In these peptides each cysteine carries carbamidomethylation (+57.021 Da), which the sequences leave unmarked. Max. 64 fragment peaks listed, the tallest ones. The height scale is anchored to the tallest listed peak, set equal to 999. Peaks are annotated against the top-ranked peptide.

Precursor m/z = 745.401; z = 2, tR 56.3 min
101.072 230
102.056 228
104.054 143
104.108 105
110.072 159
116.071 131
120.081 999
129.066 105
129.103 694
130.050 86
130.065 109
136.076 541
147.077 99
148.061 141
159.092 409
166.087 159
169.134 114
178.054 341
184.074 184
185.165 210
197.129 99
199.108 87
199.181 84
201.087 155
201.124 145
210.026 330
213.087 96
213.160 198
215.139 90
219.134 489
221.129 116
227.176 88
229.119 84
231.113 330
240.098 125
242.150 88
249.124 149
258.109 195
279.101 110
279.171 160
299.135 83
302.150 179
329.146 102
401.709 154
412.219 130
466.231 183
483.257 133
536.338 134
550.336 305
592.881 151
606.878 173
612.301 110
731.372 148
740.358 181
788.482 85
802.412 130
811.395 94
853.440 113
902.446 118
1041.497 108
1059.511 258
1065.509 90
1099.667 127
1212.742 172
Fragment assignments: [(219.134, "y2 +LS"), (249.124, "b2 +FT"), (731.372, "b7"), (802.412, "b8 +A"), (1059.511, "b10 +EQ"), (201.124, "y2-H2O"), (231.113, "b2-H2O"), (302.150, "b3-H2O"), (1041.497, "b10-H2O"), (221.129, "a2"), (299.135, "internal-PSN"), (329.146, "internal-AEQ"), (412.219, "internal-PSNL"), (483.257, "internal-PSNLA"), (612.301, "internal-PSNLAE"), (101.072, "imm(Q)"), (102.056, "imm(E)"), (120.081, "imm(F)")]
Suggested sequence: FTAPSNLAEQLVLS, 0.90
Modifications: none | Molecular formula: C67H108N16O22 | Share of listed intensity explained: 34% | Bonds covered: 5 of 13 | Specificity: one end was not made by the enzyme | Order not fixed by the main ion series: F1-T2, A3-L7, E9-Q10, L11-V12, L13-S14

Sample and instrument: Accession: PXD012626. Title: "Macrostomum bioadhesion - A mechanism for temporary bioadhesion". Taxon: Macrostomum lignano. Experimental condition: strain: DV1; material: tail tissue; extract: deglycosylated. Digestion: Lys-N. Measured on Q Exactive (HCD).